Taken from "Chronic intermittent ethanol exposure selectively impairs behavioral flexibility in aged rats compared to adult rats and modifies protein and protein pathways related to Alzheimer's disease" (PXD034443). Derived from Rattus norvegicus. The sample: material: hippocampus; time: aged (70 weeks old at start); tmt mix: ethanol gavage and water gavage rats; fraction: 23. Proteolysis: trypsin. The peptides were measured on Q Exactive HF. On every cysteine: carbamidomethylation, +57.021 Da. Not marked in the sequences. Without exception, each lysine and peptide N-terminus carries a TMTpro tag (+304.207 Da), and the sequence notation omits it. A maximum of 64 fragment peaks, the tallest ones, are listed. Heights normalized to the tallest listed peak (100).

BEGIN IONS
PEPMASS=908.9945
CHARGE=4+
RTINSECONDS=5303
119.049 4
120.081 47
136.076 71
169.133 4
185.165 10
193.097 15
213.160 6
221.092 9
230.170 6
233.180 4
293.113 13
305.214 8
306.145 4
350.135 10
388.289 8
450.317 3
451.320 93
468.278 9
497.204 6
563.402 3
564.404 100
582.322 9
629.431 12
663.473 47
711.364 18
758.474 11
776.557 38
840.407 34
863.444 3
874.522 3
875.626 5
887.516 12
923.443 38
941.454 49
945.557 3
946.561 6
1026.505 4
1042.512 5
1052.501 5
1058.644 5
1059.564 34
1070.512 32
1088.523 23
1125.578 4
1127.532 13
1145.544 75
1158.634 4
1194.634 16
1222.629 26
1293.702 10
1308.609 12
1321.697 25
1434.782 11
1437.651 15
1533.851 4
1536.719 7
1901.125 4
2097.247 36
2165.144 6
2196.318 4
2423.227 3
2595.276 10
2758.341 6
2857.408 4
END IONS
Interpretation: YNEETFGYEVPVKEEGDYVLVLK
Conf.: firm
Modified residues: only the fixed ones | Chemical formula: C150[13C]21H261N29[15N]6O50 | Calculated mass: 3631.9483 Da | Mass error: +0.2 ppm | Intensity explained: 82% | Bonds covered: 19 of 22 | Species: Rattus norvegicus | Observed mass: 3631.949 Da | Order not fixed by the main ion series: P11-V12, G16-D17
Labelled peaks: 451.32 -> y1 +K, 564.40 -> y2 +L, 663.47 -> y3 +V, 776.56 -> y4 +L, 875.63 -> y5 +V, 1901.13 -> y11, 2097.25 -> y13 +PV, 2196.32 -> y14 +V, 468.28 -> b1 +Y, 582.32 -> b2 +N, 711.36 -> b3 +E, 840.41 -> b4 +E, 941.45 -> b5 +T, 1088.52 -> b6 +F, 1145.54 -> b7 +G, 1308.61 -> b8 +Y, 1437.65 -> b9 +E, 1536.72 -> b10 +V, 2165.14 -> b13 +PVK, 2423.23 -> b15 +EE, 2595.28 -> b17 +GD, 2758.34 -> b18 +Y, 2857.41 -> b19 +V, 923.44 -> b5-H2O, 1070.51 -> b6-H2O, 1127.53 -> b7-H2O, 185.17 -> int VL-CO, 193.10 -> int GY-CO, 213.16 -> int VL, 221.09 -> int GY, 293.11 -> int YE, 306.15 -> int TFG, 350.14 -> int GYE, 497.20 -> int FGYE, 629.43 -> int PVK, 758.47 -> int PVKE, 887.52 -> int PVKEE, 120.08 -> Imm-F, 136.08 -> Imm-Y, 305.21 -> whole tag